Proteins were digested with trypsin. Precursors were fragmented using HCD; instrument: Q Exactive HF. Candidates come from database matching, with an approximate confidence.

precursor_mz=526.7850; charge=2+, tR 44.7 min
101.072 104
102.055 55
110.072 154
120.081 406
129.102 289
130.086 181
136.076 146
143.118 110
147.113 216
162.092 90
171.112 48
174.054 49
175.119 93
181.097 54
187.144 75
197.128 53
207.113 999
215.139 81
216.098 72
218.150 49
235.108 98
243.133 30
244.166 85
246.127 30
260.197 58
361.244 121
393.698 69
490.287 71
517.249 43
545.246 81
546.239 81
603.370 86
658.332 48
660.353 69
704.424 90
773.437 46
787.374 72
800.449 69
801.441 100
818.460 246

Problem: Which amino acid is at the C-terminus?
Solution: K = lysine.

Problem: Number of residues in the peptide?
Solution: 9 residues.

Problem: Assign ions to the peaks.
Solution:
* 147.113 = y1 +K
* 260.197 = y2 +L
* 361.244 = y3 +T
* 490.287 = y4 +E
* 603.370 = y5 +L
* 704.424 = y6 +T
* 818.460 = y7 +N
* 235.108 = b2 +SF
* 129.102 = y1-H2O
* 130.086 = y1-NH3
* 800.449 = y7-H2O
* 801.441 = y7-NH3
* 207.113 = a2
* 187.144 = internal TL-CO
* 197.128 = internal TL-H2O
* 215.139 = internal TL
* 216.098 = internal NT
* 243.133 = internal LE
* 102.055 = imm. E
* 120.081 = imm. F

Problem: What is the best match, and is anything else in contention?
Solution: SFNTLETLK (99%)

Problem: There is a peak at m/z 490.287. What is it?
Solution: m/z 490.287 corresponds to y4, i.e. the last 4 residues (ETLK), charge 1+.

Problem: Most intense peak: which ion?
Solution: The ion observed at m/z 207.113 is a2. It represents the first 2 residues (SF), charge 1+, minus CO.

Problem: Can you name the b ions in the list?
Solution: b2.